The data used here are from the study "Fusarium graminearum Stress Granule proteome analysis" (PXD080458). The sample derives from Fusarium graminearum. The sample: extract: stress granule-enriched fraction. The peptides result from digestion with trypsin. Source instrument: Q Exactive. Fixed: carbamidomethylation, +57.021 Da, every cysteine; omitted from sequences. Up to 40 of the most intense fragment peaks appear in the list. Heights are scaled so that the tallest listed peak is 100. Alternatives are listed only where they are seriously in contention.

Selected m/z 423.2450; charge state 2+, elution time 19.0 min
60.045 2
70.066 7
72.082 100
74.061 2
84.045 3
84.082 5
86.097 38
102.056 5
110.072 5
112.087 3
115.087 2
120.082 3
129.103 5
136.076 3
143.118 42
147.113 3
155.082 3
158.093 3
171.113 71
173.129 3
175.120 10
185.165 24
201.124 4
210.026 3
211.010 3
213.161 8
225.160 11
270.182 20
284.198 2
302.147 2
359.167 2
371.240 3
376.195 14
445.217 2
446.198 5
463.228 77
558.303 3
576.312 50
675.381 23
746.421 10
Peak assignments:
175.12  y1 +R
376.20  y4 +GGS
463.23  y5 +S
576.31  y6 +I
675.38  y7 +V
746.42  y8 +A
171.11  b2 +VA
270.18  b3 +V
158.09  y1-NH3
302.15  y3-NH3
359.17  y4-NH3
445.22  y5-H2O
446.20  y5-NH3
558.30  y6-H2O
143.12  a2
173.13  int IS-CO
185.17  int VI-CO
201.12  int IS
213.16  int VI
284.20  int AVI
60.05  immonium S
72.08  immonium V
86.10  immonium L/I
112.09  immonium R-NH3
Assignment: VAVISGGSR (confidence 99%)
Theoretical neutral mass: 844.4767 Da; Share of listed intensity explained: 89%; Bonds covered: 6 of 8; Measured neutral mass: 844.475 Da